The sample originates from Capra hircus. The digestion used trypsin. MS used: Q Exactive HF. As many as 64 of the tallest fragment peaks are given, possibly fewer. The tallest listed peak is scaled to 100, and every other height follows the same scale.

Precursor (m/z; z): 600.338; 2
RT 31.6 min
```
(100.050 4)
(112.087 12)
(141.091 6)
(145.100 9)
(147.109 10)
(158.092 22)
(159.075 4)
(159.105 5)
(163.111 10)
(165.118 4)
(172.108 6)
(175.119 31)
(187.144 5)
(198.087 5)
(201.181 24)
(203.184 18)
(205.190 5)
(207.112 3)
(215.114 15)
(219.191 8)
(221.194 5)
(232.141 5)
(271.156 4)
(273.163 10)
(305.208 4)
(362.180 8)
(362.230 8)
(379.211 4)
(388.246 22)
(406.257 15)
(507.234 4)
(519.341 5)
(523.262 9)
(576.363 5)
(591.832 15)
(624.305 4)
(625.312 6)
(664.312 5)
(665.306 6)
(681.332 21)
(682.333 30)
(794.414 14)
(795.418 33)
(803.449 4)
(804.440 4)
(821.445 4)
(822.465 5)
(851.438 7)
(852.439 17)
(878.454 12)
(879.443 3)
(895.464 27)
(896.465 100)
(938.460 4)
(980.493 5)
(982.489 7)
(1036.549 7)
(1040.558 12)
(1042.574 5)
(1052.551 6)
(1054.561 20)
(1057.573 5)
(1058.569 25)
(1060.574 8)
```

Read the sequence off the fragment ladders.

The precursor ion (m/z 600.338, charge 2+) has a neutral mass of 1198.661 Da.

Start at 19.018 (water plus a proton) and follow the y series from the C-terminus:
y1 175.119: +156.101 = R
y2 232.141: +57.022 = G
y3 379.211: +147.070 = F
y5 523.262: +144.051 = tentatively G + S, order unknown
y6 624.305: +101.043 = T
y7 681.332: +57.027 = G
y8 794.414: +113.082 = L/I
Spacing between the final y ion and MH+: 405.25 = T with the terminal +304.21

b series from the N-terminal end, starting value H+ (1.007):
b1 406.257: +405.250 = T with the terminal +304.21
b2 519.341: +113.084 = L/I
b3 576.363: +57.022 = G

These steps get as far as [iTRAQ8plex]-TLGT<gap 144.051>FGR, leaving the gaps open. L is written for L/I.

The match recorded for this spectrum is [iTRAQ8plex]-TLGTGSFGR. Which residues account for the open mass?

144.051: GS, 144.053 by calculation
The peptide's calculated mass is 1198.661 Da.

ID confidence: very strong, 99%
Fragment matches: 175.119 y1+, 158.092 y1-NH3+, 681.332 y7+, 406.257 b1+, 215.114 y2-NH3+, 591.832 parent-NH3++, 794.414 y8+, 112.087 immonium R-NH3, 523.262 y5+, 362.180 y3-NH3+, 232.141 y2+, 664.312 y7-NH3+, 519.341 b2+, 576.363 b3+, 624.305 y6+, 379.211 y3+, 803.449 b6-H2O+